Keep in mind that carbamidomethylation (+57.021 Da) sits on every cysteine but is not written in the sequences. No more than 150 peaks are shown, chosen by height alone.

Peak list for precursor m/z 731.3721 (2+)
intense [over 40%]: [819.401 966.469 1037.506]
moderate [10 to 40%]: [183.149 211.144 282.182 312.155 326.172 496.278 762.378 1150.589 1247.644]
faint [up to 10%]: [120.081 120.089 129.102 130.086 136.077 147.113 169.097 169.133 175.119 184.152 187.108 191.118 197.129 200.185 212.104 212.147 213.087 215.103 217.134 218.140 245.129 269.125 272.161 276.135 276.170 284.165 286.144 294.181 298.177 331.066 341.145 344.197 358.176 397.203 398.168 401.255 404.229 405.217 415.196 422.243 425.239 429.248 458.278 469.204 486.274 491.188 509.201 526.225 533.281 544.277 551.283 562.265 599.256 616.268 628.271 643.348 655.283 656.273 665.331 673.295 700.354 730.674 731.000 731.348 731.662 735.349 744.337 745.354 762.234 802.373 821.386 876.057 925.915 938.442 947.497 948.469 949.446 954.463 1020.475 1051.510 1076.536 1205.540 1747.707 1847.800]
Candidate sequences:
#1 VDPLAFGPNEQFK (confidence 0.99)
PTMs: none | Precursor mass error: -0.2 ppm | Cleavages seen: 11 of 12 | Source protein: Late endosomal/lysosomal adaptor and MAPK and MTOR activator 4 (LOC113498659, A0A7E5W1S7) | Residues: 46-58 | Species: Trichoplusia ni | Order not fixed by the main ion series: V1-D2
Assignments: 120.081 immonium F, 129.102 y1-18, 130.086 y1-17, 147.113 y1, 183.149 int(PL-28), 184.152 int(PL-28) isotope, 187.108 a2, 211.144 int(PL), 212.104 int(PN), 212.147 int(PL) isotope, 213.087 int(DP), 215.103 b2, 269.125 int(GPN), 276.135 int(QF), 276.170 y2-18, 282.182 int(PLA), 294.181 y2, 312.155 b3, 326.172 int(DPL), 341.145 int(PNE), 398.168 int(GPNE), 404.229 y3-18, 405.217 y3-17, 422.243 y3, 425.239 b4, 429.248 int(PLAF), 469.204 int(PNEQ), 486.274 int(PLAFG), 496.278 b5, 551.283 y4, 616.268 int(PNEQF), 643.348 b6, 665.331 y5, 745.354 y6-17, 762.378 y6, 802.373 y7-17, 819.401 y7, 949.446 y8-17, 966.469 y8, 1020.475 y9-17, 1037.506 y9, 1150.589 y10, 1247.644 y11

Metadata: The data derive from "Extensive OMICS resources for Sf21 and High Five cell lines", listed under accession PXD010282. Species listed for the study: Spodoptera frugiperda and Trichoplusia ni. Recorded for this sample: strain: High Five; material: cells; extract: tryptic peptides, high pH reversed-phase prefractionated; method: MaxQuant Andromeda peak list, HCD FTMS. Proteolytic enzyme: trypsin. Charge deconvolution was applied to those fragments whose charge was readable.